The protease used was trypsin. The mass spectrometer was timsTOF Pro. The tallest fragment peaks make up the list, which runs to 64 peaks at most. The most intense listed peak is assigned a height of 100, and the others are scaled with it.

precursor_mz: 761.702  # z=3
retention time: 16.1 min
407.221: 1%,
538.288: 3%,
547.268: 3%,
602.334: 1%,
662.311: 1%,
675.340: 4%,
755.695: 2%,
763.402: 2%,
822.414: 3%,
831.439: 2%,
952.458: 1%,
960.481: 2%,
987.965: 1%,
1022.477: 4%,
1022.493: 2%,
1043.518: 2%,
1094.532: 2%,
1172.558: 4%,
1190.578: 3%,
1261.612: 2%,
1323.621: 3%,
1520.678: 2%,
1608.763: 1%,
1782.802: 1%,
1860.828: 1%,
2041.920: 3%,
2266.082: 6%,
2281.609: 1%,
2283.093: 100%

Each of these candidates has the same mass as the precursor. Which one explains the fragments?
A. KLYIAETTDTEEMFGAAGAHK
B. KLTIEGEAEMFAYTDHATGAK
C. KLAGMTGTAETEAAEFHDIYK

(C)
Compare the matched b and y ions: 1 for A, 1 for B and 16 for C.

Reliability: 99%
Fragment annotation: 407.221 b_9-H2O 2+ | 538.288 y_4 | 547.268 y_9 2+ | 602.334 b_6 | 662.311 y_11 2+ | 675.340 y_5 | 755.695 precursor-H2O 3+ | 822.414 y_6 | 831.439 b_9 | 960.481 b_10 | 1022.493 y_8 | 1043.518 b_11-H2O | 1172.558 b_12-H2O | 1190.578 b_12 | 1261.612 b_13 | 1323.621 y_11 | 1608.763 b_16 | 1782.802 y_16 | 1860.828 b_18 | 2041.920 y_19 | 2283.093 precursor